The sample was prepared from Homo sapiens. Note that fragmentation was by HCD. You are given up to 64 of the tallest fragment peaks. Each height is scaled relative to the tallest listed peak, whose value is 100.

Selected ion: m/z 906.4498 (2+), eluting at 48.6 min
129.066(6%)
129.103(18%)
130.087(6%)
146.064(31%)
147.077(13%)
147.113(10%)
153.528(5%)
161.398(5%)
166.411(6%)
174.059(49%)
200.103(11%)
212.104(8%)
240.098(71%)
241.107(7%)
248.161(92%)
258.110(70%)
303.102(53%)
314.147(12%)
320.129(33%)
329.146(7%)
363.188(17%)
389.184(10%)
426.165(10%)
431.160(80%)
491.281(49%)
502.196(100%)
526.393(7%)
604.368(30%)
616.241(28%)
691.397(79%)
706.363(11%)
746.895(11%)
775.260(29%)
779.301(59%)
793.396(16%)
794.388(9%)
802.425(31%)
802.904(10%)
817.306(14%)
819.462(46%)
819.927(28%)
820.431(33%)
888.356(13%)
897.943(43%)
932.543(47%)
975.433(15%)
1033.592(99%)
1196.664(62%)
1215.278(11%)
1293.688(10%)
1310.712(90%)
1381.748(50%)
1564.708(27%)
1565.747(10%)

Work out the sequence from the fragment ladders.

The neutral mass is 1810.885 Da for the 2+ precursor at m/z 906.4498.

y ladder as read from the C-terminus, with water plus a proton (19.018) as the base:
y1 147.113: +128.095 = K
y2 248.161: +101.048 = T
y3 363.188: +115.027 = D
y4 491.281: +128.093 = K
y5 604.368: +113.087 = L/I
y6 691.397: +87.029 = S
y7 819.462: +128.065 = Q
y8 932.543: +113.081 = L/I
y9 1033.592: +101.049 = T
y10 1196.664: +163.072 = Y
y11 1310.712: +114.048 = N
y12 1381.748: +71.036 = A
Taking the last y ion from MH+ leaves 430.14 = residues not identified by this step

Starting from a proton (1.007), the b series reads from the N-terminus:
b1 174.059: +173.052 = M with the terminal +42.01
b2 303.102: +129.043 = E
b3 431.160: +128.058 = Q
b4 502.196: +71.036 = A
b5 616.241: +114.045 = N
b6 779.301: +163.060 = Y

Answer: the peptide is [Acetyl]-MEQANYTIQSLKDTK, with calculated mass 1810.877 Da. The ladders do not distinguish L from I.

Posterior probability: 99%
Ion assignments:
y1: 147.113
y2: 248.161
y3: 363.188
y4: 491.281
y5: 604.368
y6: 691.397
y7: 819.462
y8: 932.543
y9: 1033.592
y10: 1196.664
y11: 1310.712
y12: 1381.748
y14++: 819.927
b1: 174.059
b2: 303.102
b3: 431.160
b4: 502.196
b5: 616.241
b6: 779.301
y1-H2O: 129.103
y1-NH3: 130.087
y7-NH3: 802.425
y11-NH3: 1293.688
y13-NH3++: 746.895
b8-H2O: 975.433
a1: 146.064
precursor-NH3++: 897.943
int. QA: 200.103
int. EQ-H2O: 240.098
int. EQ: 258.110
int. QAN: 314.147
int. EQA: 329.146
y14++ M+1: 820.431